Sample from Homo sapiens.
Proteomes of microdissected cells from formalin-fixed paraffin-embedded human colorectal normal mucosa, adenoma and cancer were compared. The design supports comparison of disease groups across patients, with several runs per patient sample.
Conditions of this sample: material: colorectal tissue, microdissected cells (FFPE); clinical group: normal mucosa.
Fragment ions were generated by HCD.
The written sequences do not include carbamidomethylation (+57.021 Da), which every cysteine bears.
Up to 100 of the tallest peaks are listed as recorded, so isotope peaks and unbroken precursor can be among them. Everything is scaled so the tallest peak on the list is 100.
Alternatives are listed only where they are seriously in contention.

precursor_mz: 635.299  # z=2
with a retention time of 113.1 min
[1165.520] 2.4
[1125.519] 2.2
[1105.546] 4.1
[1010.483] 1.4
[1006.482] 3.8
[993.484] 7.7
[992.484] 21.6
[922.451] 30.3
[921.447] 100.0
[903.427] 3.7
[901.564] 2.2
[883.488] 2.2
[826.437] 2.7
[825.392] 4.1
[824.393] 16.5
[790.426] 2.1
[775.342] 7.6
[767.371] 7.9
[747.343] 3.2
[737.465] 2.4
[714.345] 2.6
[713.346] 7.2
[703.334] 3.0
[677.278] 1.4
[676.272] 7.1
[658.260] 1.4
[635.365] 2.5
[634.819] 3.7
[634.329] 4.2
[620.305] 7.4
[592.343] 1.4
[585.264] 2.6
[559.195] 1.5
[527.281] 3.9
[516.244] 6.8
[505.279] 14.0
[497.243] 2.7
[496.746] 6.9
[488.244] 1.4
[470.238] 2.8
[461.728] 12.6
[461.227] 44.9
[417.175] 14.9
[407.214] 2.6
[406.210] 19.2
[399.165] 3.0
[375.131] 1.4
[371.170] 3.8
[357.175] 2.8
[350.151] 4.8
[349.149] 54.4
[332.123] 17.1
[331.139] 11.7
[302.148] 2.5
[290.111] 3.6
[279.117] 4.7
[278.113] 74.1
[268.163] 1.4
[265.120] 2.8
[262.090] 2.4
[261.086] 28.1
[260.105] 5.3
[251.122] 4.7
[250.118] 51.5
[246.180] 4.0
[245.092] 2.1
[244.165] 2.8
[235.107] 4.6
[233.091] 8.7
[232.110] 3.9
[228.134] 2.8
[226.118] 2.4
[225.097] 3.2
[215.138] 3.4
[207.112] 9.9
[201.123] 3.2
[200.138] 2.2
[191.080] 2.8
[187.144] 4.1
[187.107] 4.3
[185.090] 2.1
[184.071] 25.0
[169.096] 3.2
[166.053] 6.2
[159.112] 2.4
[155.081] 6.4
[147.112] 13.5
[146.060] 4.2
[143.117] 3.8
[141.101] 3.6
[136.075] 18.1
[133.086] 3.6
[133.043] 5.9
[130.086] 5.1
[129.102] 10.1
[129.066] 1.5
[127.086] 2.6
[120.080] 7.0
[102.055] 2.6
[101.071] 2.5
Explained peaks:
ion	m/z
y1 +K	147.112
y2 +V	246.180
y3 +C	406.210
y4 +V	505.279
y5 +D	620.305
y6 +F	767.371
y7 +G	824.393
y8 +P	921.447
y8++	461.227
y9 +A	992.484
y9++	496.746
b2 +NY	278.113
b3 +A	349.149
y1-H2O	129.102
y1-NH3	130.086
b2-H2O	260.105
b2-NH3	261.086
b3-H2O	331.139
b3-NH3	332.123
a2	250.118
internal-PG-CO	127.086
internal-AP-CO	141.101
internal-PG	155.081
internal-AP	169.096
internal-YA-CO	207.112
internal-APG	226.118
internal-YA	235.107
internal-PGF	302.148
internal-DVC	375.131
internal-PGFD	417.175
internal-PGFDV	516.244
internal-PGFDVC	676.272
Imm-F	120.080
Imm-C(cam)	133.043
Imm-Y	136.075
a2 13C	251.122
b2-NH3 13C	262.090
b2 13C	279.117
b3 13C	350.151
y3 13C	407.214
y8++ 13C	461.728
y9++ 13C	497.243
internal-PGFDVC 13C	677.278
y7 13C	825.392
y8 13C	922.451
y9 13C	993.484
Hits:
1. NYAPGFDVCVK 0.99
Modifications: only the fixed ones; Chemical formula: C57H84N14O17S; Theoretical neutral mass: 1268.5860 Da; Share of listed intensity explained: 78%; Backbone bonds with an ion: 9 of 10; Precursor neutral mass: 1268.583 Da; Order not fixed by the main ion series: N1-Y2